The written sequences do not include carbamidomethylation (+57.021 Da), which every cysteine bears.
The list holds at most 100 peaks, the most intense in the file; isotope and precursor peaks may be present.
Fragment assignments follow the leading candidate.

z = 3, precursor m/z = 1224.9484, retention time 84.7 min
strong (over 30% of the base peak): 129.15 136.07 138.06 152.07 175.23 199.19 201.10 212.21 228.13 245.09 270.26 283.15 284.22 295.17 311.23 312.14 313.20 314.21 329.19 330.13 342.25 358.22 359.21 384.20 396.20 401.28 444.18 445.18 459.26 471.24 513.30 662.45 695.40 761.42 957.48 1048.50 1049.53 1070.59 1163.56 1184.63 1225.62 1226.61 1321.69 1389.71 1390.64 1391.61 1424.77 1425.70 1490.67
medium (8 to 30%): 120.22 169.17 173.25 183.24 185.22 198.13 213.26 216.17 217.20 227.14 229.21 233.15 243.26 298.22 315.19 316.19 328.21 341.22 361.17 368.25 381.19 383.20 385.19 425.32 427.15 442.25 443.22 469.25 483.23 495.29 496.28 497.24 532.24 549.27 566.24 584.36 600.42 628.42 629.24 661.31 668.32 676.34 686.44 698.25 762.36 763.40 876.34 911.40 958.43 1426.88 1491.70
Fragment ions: 175.23 (y1) | 549.27 (y4) | 662.45 (y5) | 761.42 (y6) | 381.19 (y6^2+) | 876.34 (y7) | 1048.50 (y9) | 1163.56 (y10) | 1389.71 (y12) | 1490.67 (y13) | 316.19 (b3) | 911.40 (b9) | 532.24 (y4-NH3) | 762.36 (y6 13C) | 1049.53 (y9 13C) | 1390.64 (y12 13C) | 1491.70 (y13 13C)
Call: AM[+15.9949]PNTPALVNAGM[+15.9949]TSVTPNALVTPEDTADVLNIFR - 0.90
Modified residues: oxidation on M2 and oxidation on M13
Calculated monoisotopic mass: 3671.8175 Da
Explained intensity: 19%
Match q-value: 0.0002
From protein: Pyrroline-5-carboxylate reductase (proC, P0A9L8)
Protein positions: 118-152

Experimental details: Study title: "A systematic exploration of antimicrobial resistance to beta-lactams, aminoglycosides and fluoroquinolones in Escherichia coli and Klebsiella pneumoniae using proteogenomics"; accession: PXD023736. The sample comes from Escherichia coli. Clinical Escherichia coli and Klebsiella pneumoniae isolates were profiled by whole genome sequencing, broth microdilution susceptibility testing and shotgun proteomics to see which antimicrobial resistance proteins can be detected by LC-MS/MS and explain resistance to beta-lactams, aminoglycosides and fluoroquinolones. Protein abundances, including porins, were compared between resistant and susceptible isolates. Overnight Mueller-Hinton II broth cultures pelleted; lysis in deoxycholate buffer with heat and sonication, reduction, alkylation, acetone precipitation, trypsin digestion; nano-LC C18 90-min gradient, Orbitrap Fusion Lumos DDA, HCD with ion trap MS/MS. Experimental condition: material: cell pellet; medium: Mueller-Hinton II broth; time: overnight culture. Cleavage enzyme: trypsin. Instrument: Orbitrap Fusion Lumos, HCD. Low-resolution MS/MS; allow 0.5 m/z on fragment masses.